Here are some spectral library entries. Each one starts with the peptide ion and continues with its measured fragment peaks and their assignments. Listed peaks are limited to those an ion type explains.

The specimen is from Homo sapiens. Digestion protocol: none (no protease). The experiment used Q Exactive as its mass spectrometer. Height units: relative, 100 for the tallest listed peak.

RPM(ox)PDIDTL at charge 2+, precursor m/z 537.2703
132.102	20 = y1
215.139	5 = y2-18
233.149	22 = y2
254.161	14 = b2
330.166	11 = y3-18
401.196	28 = b3
441.198	6 = internal-PDID
549.277	10 = b5-64
613.276	49 = b5
662.362	7 = b6-64
726.359	33 = b6
777.390	30 = b7-64
841.387	100 = b7
878.436	11 = b8-64
914.438	5 = a8
924.424	14 = b8-18
942.432	40 = b8
Assignment confidence: firm